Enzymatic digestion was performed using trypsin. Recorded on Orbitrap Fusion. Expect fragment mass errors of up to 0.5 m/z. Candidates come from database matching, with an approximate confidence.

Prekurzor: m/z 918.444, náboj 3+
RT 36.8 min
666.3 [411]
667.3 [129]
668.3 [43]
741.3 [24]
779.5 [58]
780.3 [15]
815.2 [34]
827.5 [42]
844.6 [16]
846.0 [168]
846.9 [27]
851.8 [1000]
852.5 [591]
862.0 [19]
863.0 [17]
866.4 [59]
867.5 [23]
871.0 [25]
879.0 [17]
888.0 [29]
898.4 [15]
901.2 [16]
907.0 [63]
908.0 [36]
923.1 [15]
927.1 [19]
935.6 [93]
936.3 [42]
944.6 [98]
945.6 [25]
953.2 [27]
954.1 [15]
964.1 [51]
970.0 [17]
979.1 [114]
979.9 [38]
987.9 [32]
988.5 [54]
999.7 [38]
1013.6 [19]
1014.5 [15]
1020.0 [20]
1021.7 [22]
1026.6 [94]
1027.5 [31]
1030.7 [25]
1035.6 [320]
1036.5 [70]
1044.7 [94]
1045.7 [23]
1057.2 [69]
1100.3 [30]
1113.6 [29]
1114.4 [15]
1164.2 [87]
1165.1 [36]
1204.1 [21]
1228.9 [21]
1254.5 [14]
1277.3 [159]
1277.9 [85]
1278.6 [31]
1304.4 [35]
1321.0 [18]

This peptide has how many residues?
Peptide length = 24 residues.

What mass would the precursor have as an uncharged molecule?
Applying (m/z − 1.00728) × 3 yields 2752.310 Da.

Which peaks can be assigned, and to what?
666.3 y5
779.5 y6 +I
866.4 y7 +S
964.1 y16(2+)
999.7 y17(2+) +A
1057.2 y18(2+) +D
1113.6 y19(2+) +L
1164.2 y20(2+) +T
1277.3 y22(2+) +PE
851.8 y22(3+)
871.0 b16(2+)
944.6 b17(2+) +F
1044.7 b19(2+) +SI
846.0 y22-H2O(3+)
935.6 b17-H2O(2+)
979.1 b18-H2O(2+)
1035.6 b19-H2O(2+)
1026.6 a10
667.3 y5 isotope
780.3 y6 isotope
867.5 y7 isotope

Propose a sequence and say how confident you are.
LSPETLDALNAFHDESFSIPYC(cam)VK
Posterior probability: 99%

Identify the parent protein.
Uncharacterized protein (B2M23_14905, A0AAC9W3J8), residues 28 to 51.

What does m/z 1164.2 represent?
m/z 1164.2 = y20(2+); the last 20 residues (TLDALNAFHDESFSIPYCVK), charge 2+.